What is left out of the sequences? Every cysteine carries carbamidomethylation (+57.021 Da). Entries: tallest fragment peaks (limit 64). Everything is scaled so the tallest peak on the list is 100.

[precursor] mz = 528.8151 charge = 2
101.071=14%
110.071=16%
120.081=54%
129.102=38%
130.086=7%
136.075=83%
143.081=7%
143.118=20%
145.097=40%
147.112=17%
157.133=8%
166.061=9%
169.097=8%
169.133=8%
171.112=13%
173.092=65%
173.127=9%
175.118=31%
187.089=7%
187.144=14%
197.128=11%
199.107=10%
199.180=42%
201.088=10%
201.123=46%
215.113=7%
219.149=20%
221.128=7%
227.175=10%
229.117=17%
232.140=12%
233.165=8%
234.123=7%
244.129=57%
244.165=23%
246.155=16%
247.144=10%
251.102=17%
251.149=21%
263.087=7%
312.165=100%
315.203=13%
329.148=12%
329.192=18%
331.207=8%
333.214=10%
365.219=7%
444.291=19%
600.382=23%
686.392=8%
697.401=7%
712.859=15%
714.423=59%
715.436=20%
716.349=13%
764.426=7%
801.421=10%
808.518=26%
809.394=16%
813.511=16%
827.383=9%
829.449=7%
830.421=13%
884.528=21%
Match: TAAVNGVLVGR (confidence 0.90)
Chemical formula: C45H81N15O14; Precursor mass error: +6.5 ppm; Cleavages seen: 8 of 10; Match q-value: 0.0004; Stretches of unproven order: T1-A2, G6-V7
Annotated peaks:
mz,ion
175.12,y1 +R
232.14,y2 +G
331.21,y3 +V
444.29,y4 +L
600.38,y6 +GV
714.42,y7 +N
884.53,y9 +AV
173.09,b2 +TA
244.13,b3 +A
215.11,y2-NH3
697.40,y7-NH3
145.10,a2

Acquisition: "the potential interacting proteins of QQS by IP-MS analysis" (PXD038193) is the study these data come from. The sample was obtained from Arabidopsis thaliana. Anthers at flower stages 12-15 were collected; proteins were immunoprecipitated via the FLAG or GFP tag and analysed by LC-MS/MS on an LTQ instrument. Proteins were subjected to digestion with trypsin. Instrument: LTQ; fragmentation: HCD.